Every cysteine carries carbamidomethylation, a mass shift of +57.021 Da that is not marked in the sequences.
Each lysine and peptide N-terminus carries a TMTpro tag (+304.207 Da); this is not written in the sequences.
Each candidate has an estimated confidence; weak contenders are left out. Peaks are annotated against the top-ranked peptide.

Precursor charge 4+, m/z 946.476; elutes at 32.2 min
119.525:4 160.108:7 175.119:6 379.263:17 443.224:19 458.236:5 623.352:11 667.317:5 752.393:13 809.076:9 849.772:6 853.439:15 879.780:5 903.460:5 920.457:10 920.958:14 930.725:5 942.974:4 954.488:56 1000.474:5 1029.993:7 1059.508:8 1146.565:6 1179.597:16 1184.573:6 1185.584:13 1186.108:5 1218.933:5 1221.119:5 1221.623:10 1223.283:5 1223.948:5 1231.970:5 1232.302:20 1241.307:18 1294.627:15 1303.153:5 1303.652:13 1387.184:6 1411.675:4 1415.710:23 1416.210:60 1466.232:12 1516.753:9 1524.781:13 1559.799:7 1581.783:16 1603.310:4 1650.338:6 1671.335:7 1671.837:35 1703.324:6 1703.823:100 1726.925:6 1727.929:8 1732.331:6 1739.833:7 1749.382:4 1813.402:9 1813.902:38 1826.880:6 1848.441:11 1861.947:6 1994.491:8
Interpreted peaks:
y1 175.119
y4 458.236
y11 1146.565
z10 1059.508
z23²⁺ 1303.153
z25²⁺ 1415.710
z26²⁺ 1466.232
z27²⁺ 1516.753
z30²⁺ 1703.324
c1 379.263
c3 623.352
c4 752.393
c5 853.439
c6 954.488
c8 1179.597
c9 1294.627
c10 1726.925
c17²⁺ 1221.119
c25²⁺ 1559.799
c26²⁺ 1603.310
c27²⁺ 1671.837
c30²⁺ 1813.402
z4+H 443.224
z6+H 667.317
c17²⁺ iso1 1221.623
z23²⁺ iso1 1303.652
z25²⁺ iso1 1416.210
c10 iso1 1727.929
Rank 1: GM(ox)PETTQPDKQCGQVAAAAAAQPPASHGPER
Conf.: 0.99
Chemical formula: C146[13C]14H258N44[15N]4O53S2
Theoretical neutral mass: 3781.8761 Da
Explained intensity: 50%
Bonds covered: 15 of 30
Protein: BAG family molecular chaperone regulator 3 (BAG3, O95817)
Location: 140-170
Organism: Homo sapiens
Neutral mass: 3781.875 Da
Order not shown by the fragments: M2-P3, Q7-P8, Q11-A17, Q22-A25, G28-E30

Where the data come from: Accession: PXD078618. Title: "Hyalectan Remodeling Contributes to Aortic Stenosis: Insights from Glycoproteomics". The sample is from Homo sapiens. Guanidine HCl extracts of valve leaflets; reduction, alkylation, trypsin/LysC digestion, C18 cleanup, TMTpro 16plex labelling, HILIC-Z glycopeptide enrichment into 16 fractions; nanoLC C18 on Orbitrap Ascend with HCD-alt-EThcD. The sample: material: aortic valve leaflet; extract: guanidine HCl extract, glycopeptide enriched (HILIC-Z); multiplexed groups: control valve, noncalcified and calcified regions of diseased valve, pooled reference. Protease for the digest: trypsin. The measurements used Orbitrap Ascend as the mass spectrometer and EThcD for fragmentation.